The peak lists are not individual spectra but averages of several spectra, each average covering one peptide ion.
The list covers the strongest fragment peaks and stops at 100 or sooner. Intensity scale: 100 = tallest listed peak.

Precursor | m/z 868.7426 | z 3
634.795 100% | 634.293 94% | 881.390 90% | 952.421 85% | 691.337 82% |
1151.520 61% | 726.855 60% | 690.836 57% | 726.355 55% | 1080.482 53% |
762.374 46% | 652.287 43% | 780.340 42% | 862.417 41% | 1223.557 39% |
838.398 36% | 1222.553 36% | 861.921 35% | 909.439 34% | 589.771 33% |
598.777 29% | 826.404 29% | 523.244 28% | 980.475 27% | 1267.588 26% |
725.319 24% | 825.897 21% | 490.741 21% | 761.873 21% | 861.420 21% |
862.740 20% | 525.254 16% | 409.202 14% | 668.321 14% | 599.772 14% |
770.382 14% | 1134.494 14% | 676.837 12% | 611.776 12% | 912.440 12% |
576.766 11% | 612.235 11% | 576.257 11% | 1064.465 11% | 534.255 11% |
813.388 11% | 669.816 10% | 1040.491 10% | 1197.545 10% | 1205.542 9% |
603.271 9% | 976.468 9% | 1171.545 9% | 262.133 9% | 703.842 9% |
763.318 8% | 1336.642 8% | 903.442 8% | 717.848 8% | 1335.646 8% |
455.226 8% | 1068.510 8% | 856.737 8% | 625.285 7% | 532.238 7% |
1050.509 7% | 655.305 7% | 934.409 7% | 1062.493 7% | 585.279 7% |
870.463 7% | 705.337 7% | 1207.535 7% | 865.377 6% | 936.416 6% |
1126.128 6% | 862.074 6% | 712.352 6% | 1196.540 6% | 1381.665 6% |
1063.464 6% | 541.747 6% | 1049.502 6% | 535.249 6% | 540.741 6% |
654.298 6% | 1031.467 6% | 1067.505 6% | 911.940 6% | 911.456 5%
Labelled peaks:
m/z 262.133: y2
m/z 409.202: y3
m/z 455.226: b8^2
m/z 490.741: b9^2
m/z 523.244: y4
m/z 525.254: b10-H2O^2
m/z 534.255: b10^2
m/z 589.771: b11-H2O^2
m/z 598.777: b11^2
m/z 612.235: b5
m/z 625.285: b12-H2O^2
m/z 634.293: b12^2
m/z 634.795: b12^2 isotope
m/z 652.287: y5
m/z 690.836: b13^2
m/z 691.337: b13^2 isotope
m/z 725.319: b6
m/z 726.355: b14^2
m/z 726.855: b14^2 isotope
m/z 761.873: b15^2
m/z 763.318: y6-H2O
m/z 826.404: b16^2
m/z 838.398: b7
m/z 861.921: b17^2
m/z 862.417: b17^2 isotope
m/z 862.740: p-H2O^3
m/z 903.442: b18-H2O^2
m/z 909.439: b8
m/z 912.440: b18^2
m/z 980.475: b9
m/z 1049.502: b10-H2O
m/z 1050.509: b10-H2O isotope
m/z 1062.493: y20^2
m/z 1067.505: b10
m/z 1196.540: b11
m/z 1267.588: b12
Putative peptide: VHEDMLLAASEALAAQ[+0.9840]ATQ[+0.9840]ENFDK
Estimated probability: 95%
Elemental formula: C111H174N28O42S; Backbone bonds with an ion: 19 of 23

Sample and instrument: The biological material was derived from Zea mays. MS2 fragmentation method: CID.